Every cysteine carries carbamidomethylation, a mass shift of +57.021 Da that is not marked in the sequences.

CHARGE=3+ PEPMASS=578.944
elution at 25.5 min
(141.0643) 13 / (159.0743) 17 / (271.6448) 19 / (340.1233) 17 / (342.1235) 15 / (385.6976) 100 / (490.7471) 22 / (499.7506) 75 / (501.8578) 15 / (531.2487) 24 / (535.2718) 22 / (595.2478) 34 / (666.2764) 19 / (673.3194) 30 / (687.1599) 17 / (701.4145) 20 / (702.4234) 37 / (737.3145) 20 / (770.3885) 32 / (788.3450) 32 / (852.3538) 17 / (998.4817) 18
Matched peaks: 595.2478 is y5, 666.2764 is y6 +A, 737.3145 is y7 +A, 852.3538 is y8 +D, 271.6448 is b4^2, 770.3885 is b6 +LD, 385.6976 is b6^2, 998.4817 is b8 +ID, 499.7506 is b8^2, 535.2718 is b9^2 +A, 531.2487 is y5-CH4SO, 673.3194 is y7-CH4SO, 788.3450 is y8-CH4SO, 490.7471 is b8-H2O^2, 141.0643 is internal-AS-H2O, 159.0743 is internal-AS
Suggested sequence: RFHTLDIDAASEM[Oxidation]RG (90%)
Mods: oxidation on M13 | Elemental formula: C72H115N23O25S | Explained intensity: 80% | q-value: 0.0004

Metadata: Cleavage enzyme: trypsin. Mass spectrometer: Orbitrap Exploris 480. Fragmentation method: HCD.